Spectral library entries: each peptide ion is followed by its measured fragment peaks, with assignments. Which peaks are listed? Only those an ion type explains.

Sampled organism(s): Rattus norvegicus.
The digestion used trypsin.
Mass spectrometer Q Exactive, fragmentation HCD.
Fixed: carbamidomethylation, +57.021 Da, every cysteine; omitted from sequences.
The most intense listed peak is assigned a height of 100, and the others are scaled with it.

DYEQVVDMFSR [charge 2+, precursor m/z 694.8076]
251.102 100 a2 / 754.351 57 y6 / 853.424 38 y7 / 175.119 33 y1 / 540.262 31 y4
279.097 31 b2 / 655.283 29 y5 / 981.478 21 y8 / 261.089 19 b2-H2O / 1110.519 19 y9
408.140 18 b3 / 245.127 15 y2-NH3
Assignment confidence: 0.90

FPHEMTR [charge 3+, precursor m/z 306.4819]
175.119 100 y1 / 536.249 29 y4 / 158.092 19 y1-NH3 / 673.307 15 y5 / 407.207 14 y3
337.157 8 y5²⁺
Assignment confidence: 0.95

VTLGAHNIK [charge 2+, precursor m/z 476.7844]
173.129 100 a2 / 183.113 70 b2-H2O / 201.123 68 b2 / 853.489 38 y8 / 147.113 32 y1
380.170 27 internal GAHN / 296.199 25 b3-H2O / 511.298 23 y4 / 376.723 16 y7²⁺ / 374.242 16 y3
427.247 14 y8²⁺ / 582.335 12 y5
Assignment confidence: 0.99